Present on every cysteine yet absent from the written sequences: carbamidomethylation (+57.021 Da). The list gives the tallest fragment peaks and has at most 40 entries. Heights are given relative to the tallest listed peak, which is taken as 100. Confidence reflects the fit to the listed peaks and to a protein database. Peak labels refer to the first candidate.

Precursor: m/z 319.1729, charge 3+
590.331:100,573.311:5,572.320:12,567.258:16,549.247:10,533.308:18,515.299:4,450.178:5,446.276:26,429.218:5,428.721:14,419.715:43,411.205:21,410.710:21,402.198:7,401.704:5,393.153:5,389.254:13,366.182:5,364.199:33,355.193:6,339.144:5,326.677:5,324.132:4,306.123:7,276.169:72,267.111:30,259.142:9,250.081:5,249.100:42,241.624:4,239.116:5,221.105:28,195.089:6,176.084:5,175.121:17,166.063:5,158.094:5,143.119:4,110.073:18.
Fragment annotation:
H immonium	110.07
y1-NH3	158.09
y1	175.12
int(HG)	195.09
int(EH-CO)	239.12
int(EH-H2O)	249.10
y2-NH3	259.14
int(EH)	267.11
y2	276.17
int(EHG-H2O)	306.12
int(EHG)	324.13
int(HGSG)	339.14
y7-H2O^2	355.19
y7^2	364.20
b3	366.18
y3	389.25
y8-H2O^2	419.72
y8^2	428.72
y4	446.28
y5-H2O	515.30
y5	533.31
b6-H2O	549.25
b6	567.26
y6-H2O	572.32
y6	590.33
Interpretation: VEHGSGLTR
ID confidence: 99%
Modified residues: none
Chemical formula: C39H66N14O14
Calculated mass: 954.4883 Da
Precursor mass error: +9.0 ppm
Intensity explained: 80%
Bonds covered: 8 of 8
Protein's organism: Homo sapiens
Precursor neutral mass: 954.497 Da
Order taken from the database: none

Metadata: This one is from Homo sapiens. Proteins were digested with trypsin. Ions fragmented via HCD.